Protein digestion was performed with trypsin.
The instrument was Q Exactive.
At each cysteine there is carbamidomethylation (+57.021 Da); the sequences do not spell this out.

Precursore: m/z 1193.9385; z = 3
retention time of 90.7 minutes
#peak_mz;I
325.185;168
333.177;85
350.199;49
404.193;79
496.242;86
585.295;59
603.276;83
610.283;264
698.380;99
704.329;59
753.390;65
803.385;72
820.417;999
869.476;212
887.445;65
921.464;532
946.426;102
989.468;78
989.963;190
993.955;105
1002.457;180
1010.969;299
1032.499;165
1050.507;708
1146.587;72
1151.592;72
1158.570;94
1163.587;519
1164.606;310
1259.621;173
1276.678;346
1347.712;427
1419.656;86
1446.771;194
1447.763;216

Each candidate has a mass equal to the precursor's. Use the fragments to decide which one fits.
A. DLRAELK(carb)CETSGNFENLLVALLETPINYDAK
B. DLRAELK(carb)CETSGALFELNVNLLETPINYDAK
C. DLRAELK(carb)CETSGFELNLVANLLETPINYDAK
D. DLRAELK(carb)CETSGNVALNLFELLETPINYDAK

Option A, DLRAELK(carb)CETSGNFENLLVALLETPINYDAK. For the b and y ions, the match counts are 16 for A, 13 for B, 13 for C and 13 for D.

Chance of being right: 90%
Peaks accounted for:
325.19: internal PIN
333.18: y3
496.24: y4
585.30: b5
603.28: internal PINYD
610.28: y5
698.38: b6
803.39: y7-17
820.42: y7
869.48: b7
921.46: y8
1002.46: b17-17^2
1010.97: b17^2
1032.50: y9-18
1050.51: y9
1158.57: b9
1163.59: y10
1259.62: b10
1276.68: y11
1347.71: y12
1446.77: y13
1447.76: y13 13C